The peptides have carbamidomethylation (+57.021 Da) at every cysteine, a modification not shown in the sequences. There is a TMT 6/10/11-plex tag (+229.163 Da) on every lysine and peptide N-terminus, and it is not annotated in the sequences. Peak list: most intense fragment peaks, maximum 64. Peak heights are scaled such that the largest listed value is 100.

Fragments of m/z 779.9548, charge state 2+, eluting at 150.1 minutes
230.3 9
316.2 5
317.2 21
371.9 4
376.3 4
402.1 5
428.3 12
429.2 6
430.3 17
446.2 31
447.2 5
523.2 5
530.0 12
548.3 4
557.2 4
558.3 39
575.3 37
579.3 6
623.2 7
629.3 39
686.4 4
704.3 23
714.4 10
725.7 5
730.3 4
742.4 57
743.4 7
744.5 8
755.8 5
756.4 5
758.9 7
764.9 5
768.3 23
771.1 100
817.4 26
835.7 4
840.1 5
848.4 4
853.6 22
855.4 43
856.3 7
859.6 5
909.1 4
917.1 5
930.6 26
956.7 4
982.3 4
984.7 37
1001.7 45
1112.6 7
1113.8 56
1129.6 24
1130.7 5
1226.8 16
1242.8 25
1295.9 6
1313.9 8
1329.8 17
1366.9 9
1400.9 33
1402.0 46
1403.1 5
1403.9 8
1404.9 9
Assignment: SLQALIEELSAR
Confidence: 99%
Elemental formula: C65[13C]4H120N17[15N]O22
Precursor mass error: +1.4 ppm
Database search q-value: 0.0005
From protein: Hydroxylamine reductase (PAPYR_8970, A0ABQ8U9F8)
Location: 97-108
Taxon: Paratrimastix pyriformis
Peptide ends: one end was not made by the enzyme
Labelled peaks:
316.2  y3-NH3
317.2  b1
428.3  y4-H2O
430.3  b2
446.2  y4
447.2  y4 isotope
557.2  y5-H2O
558.3  b3
575.3  y5
629.3  b4
686.4  y6-H2O
704.3  y6
714.4  a5
742.4  b5
743.4  b5 isotope
771.1  p-H2O^2
817.4  y7
855.4  b6
856.3  b6 isotope
930.6  y8
956.7  a7
984.7  b7
1001.7  y9
1112.6  y10-NH3
1113.8  b8
1129.6  y10
1130.7  y10 isotope
1226.8  b9
1242.8  y11
1295.9  b10-H2O
1313.9  b10
1366.9  b11-H2O

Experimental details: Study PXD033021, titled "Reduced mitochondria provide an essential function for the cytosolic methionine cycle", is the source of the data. Taxon: Paratrimastix pyriformis. Differential centrifugation fractions (9 pellets plus cytosol); SP3 trypsin digestion; TMT10plex labelling; pooled and high-pH reversed-phase fractionated into 8 fractions; nanoLC on 50 cm EASY-Spray column, Orbitrap Fusion SPS-MS3. Experimental condition: material: cells; tmt channels: differential centrifugation subcellular fractions (LOPIT). enzyme=trypsin. Tandem mass spectra were obtained on Orbitrap Fusion by means of CID fragmentation. The fragment scans are low resolution (about ±0.5 m/z).